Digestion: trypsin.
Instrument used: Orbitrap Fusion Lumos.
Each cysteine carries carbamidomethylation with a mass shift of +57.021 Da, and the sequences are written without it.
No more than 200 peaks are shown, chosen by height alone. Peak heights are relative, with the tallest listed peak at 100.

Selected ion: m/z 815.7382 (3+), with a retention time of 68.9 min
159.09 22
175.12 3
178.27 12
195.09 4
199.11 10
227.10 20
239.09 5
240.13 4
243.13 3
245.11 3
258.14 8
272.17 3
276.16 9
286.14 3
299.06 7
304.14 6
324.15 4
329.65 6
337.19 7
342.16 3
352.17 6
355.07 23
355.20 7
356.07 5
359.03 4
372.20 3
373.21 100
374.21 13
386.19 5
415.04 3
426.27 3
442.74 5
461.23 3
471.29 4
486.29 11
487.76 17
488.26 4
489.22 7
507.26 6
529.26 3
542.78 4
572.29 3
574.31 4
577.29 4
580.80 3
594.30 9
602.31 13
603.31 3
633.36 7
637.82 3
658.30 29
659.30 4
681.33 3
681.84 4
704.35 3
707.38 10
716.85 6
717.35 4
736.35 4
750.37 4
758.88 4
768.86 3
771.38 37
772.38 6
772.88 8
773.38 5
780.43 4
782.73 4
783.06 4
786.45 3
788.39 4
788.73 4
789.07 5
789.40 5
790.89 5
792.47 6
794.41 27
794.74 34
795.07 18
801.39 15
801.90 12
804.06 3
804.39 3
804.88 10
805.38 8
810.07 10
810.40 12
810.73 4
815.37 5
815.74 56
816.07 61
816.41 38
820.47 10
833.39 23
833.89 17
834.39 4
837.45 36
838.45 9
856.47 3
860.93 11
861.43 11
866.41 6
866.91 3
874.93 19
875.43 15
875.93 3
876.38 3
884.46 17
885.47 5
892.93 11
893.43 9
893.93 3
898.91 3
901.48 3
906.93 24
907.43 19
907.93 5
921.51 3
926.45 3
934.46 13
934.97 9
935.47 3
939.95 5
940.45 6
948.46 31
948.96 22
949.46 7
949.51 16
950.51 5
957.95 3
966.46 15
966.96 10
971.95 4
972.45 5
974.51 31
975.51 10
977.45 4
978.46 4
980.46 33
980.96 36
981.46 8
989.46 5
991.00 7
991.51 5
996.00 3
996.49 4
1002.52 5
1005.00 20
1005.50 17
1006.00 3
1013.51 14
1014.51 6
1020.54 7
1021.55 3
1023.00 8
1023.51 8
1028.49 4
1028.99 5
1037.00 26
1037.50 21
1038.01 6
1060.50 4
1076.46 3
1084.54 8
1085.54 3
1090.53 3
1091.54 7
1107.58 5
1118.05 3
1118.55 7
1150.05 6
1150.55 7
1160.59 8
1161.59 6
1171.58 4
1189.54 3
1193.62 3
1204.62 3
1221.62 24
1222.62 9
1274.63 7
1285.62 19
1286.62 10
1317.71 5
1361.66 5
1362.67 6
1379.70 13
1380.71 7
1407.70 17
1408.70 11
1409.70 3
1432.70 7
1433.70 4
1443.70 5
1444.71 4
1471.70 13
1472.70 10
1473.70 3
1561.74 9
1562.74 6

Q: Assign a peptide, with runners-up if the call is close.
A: RM(ox)PQELIEASNWHGFFLPEK
Estimated probability: 99%

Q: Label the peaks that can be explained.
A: 159.09 imm. W; 195.09 HG internal; 199.11 PE-CO internal; 227.10 PE internal; 243.13 EL internal; 258.14 y2-H2O; 276.16 y2; 304.14 b2; 324.15 WH internal; 329.65 b5(2+); 342.16 HGF internal; 352.17 GFF internal; 355.20 y3-H2O; 373.21 y3; 374.21 y3 isotope; 386.19 b6(2+); 442.74 b7(2+); 486.29 y4; 487.76 y8(2+); 488.26 y8(2+) isotope; 489.22 HGFF internal; 507.26 b8(2+); 529.26 b4; 542.78 b9(2+); 572.29 y9-NH3(2+); 577.29 b10-H2O(2+); 580.80 y9(2+); 594.30 b5-CH4SO; 633.36 y5; 637.82 y10(2+); 658.30 b5; 659.30 b5 isotope; 681.33 y11(2+); 681.84 y11(2+) isotope; 707.38 b6-CH4SO; 716.85 y12(2+); 717.35 y12(2+) isotope; 736.35 b12(2+); 771.38 b6; 772.38 b6 isotope; 773.38 b6 2nd isotope; 780.43 y6; 794.41 p-CH4SO(3+); 794.74 p-CH4SO(3+) isotope; 795.07 p-CH4SO(3+) 2nd isotope; 804.88 b13(2+); 805.38 b13(2+) isotope; 810.07 p-NH3(3+); 810.40 p-NH3(3+) isotope; 810.73 p-NH3(3+) 2nd isotope; 815.74 p(3+); 816.07 p(3+) isotope; 816.41 p(3+) 2nd isotope; 820.47 b7-CH4SO; 833.39 b14(2+); 833.89 b14(2+) isotope; 834.39 b14(2+) 2nd isotope; 837.45 y7; 838.45 y7 isotope; 856.47 a7; 884.46 b7; 885.47 b7 isotope; 906.93 b15(2+); 907.43 b15(2+) isotope; 907.93 b15(2+) 2nd isotope; 949.51 b8-CH4SO; 950.51 b8-CH4SO isotope; 971.95 b16-NH3(2+); 972.45 b16-NH3(2+) isotope; 974.51 y8; 975.51 y8 isotope; 980.46 b16(2+); 980.96 b16(2+) isotope; 981.46 b16(2+) 2nd isotope; 1013.51 b8; 1014.51 b8 isotope; 1020.54 b9-CH4SO; 1021.55 b9-CH4SO isotope; 1023.00 y17(2+); 1023.51 y17(2+) isotope; 1028.49 b17-NH3(2+); 1028.99 b17-NH3(2+) isotope; 1037.00 b17(2+); 1037.50 b17(2+) isotope; 1038.01 b17(2+) 2nd isotope; 1084.54 b9; 1085.54 b9 isotope; 1107.58 b10-CH4SO; 1150.05 b19(2+); 1150.55 b19(2+) isotope; 1160.59 y9; 1161.59 y9 isotope; 1171.58 b10; 1221.62 b11-CH4SO; 1222.62 b11-CH4SO isotope; 1274.63 y10; 1285.62 b11; 1286.62 b11 isotope; 1361.66 y11; 1362.67 y11 isotope; 1407.70 b12-CH4SO; 1408.70 b12-CH4SO isotope; 1409.70 b12-CH4SO 2nd isotope; 1432.70 y12; 1433.70 y12 isotope; 1443.70 a12; 1444.71 a12 isotope; 1471.70 b12; 1472.70 b12 isotope; 1473.70 b12 2nd isotope; 1561.74 y13; 1562.74 y13 isotope

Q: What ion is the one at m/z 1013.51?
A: At m/z 1013.51: b8, corresponding to the first 8 residues (RMPQELIE), charge 1+.

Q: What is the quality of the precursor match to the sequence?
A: Error in ppm: -0.8 (calculated m/z 815.7388).

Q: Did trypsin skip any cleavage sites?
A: 1 missed, following R1.